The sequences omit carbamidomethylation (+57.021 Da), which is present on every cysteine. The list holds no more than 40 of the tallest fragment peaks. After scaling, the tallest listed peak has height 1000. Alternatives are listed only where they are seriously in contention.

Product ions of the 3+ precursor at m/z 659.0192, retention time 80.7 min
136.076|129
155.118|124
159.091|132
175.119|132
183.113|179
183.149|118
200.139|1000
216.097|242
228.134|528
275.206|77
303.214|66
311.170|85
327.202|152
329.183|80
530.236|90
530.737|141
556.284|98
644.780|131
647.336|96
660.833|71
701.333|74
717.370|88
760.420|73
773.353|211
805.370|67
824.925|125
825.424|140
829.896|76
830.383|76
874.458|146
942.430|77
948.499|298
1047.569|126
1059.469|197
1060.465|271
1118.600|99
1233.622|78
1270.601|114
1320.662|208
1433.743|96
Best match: NLVSQLSDAVSTIEQDKK (confidence 99%)
Molecular formula: C83H143N23O32 | Calculated monoisotopic mass: 1974.0269 Da | Error: +4.5 ppm | Matched intensity: 60% | Source protein: Methylglutaconyl-CoA hydratase, mitochondrial (100121877, A0A7M7G5J9) | Protein positions: 68-85 | Neutral mass: 1974.036 Da
What each peak is:
136.076|129 (?)
155.118|124 (?)
159.091|132 (?)
175.119|132 (?)
183.113|179 (?)
183.149|118 (?)
200.139|1000 (a2)
216.097|242 (internal SQ)
228.134|528 (b2)
275.206|77 (y2)
303.214|66 (?)
311.170|85 (internal SQL-H2O)
327.202|152 (b3)
329.183|80 (internal SQL)
530.236|90 (?)
530.737|141 (?)
556.284|98 (?)
644.780|131 (?)
647.336|96 (y5)
660.833|71 (y12^2+)
701.333|74 (?)
717.370|88 (y13^2+)
760.420|73 (y6)
773.353|211 (?)
805.370|67 (?)
824.925|125 (y15^2+)
825.424|140 (y15^2+ isotope)
829.896|76 (?)
830.383|76 (?)
874.458|146 (y16^2+)
942.430|77 (?)
948.499|298 (y8)
1047.569|126 (y9)
1059.469|197 (?)
1060.465|271 (?)
1118.600|99 (y10)
1233.622|78 (y11)
1270.601|114 (?)
1320.662|208 (y12)
1433.743|96 (y13)

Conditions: The sample was obtained from Nasonia vitripennis. The proteins were cleaved with trypsin. Spectra from Q Exactive HF.